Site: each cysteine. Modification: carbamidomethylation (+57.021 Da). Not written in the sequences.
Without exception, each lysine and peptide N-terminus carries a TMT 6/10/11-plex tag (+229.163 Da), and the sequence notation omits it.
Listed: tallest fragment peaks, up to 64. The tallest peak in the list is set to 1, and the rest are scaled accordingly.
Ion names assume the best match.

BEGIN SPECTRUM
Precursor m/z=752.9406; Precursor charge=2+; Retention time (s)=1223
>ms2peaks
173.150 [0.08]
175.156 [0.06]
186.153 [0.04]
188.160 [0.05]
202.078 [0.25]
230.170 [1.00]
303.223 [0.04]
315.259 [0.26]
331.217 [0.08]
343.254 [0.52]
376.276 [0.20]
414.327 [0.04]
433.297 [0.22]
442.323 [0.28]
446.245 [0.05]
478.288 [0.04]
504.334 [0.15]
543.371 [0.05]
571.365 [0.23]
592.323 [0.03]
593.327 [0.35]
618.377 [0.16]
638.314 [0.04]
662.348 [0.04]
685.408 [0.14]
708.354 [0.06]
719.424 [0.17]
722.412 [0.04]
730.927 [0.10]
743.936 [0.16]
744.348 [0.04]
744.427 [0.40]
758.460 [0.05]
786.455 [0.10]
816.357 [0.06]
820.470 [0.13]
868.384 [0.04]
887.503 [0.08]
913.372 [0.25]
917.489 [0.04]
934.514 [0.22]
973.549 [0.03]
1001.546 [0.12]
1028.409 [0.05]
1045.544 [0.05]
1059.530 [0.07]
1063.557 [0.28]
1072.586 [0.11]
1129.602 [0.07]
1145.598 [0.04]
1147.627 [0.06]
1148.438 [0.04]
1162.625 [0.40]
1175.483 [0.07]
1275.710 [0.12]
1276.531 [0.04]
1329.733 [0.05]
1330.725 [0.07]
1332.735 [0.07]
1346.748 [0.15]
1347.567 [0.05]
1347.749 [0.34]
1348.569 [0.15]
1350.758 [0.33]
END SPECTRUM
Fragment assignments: 376.276 (y1) | 433.297 (y2) | 504.334 (y3) | 618.377 (y4) | 719.424 (y5) | 820.470 (y6) | 934.514 (y7) | 1063.557 (y8) | 1162.625 (y9) | 343.254 (b1) | 442.323 (b2) | 571.365 (b3) | 685.408 (b4) | 786.455 (b5) | 887.503 (b6) | 1001.546 (b7) | 1072.586 (b8) | 1129.602 (b9) | 917.489 (y7-NH3) | 1045.544 (y8-H2O) | 1145.598 (y9-NH3) | 315.259 (a1) | 414.327 (a2) | 543.371 (a3) | 758.460 (a5) | 973.549 (a7) | 743.936 (precursor-H2O^2+) | 744.427 (precursor-NH3^2+) | 230.170 (tag ion)
Candidates, best first:
1) IVENTTNAGK 50%
2) LVENTTNAGK 50%
Leucine and isoleucine cannot be told apart here.
Precursor neutral mass: 1503.867 Da

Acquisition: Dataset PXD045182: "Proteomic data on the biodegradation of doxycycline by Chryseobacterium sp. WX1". In terms of species, the sample is from Chryseobacterium sp. P567. Recorded for this sample: strain: WX1; material: cells; time: 24 h; medium: doxycycline degradation medium. The protein sample was treated with trypsin for digestion. Setup: Orbitrap Exploris 480, HCD.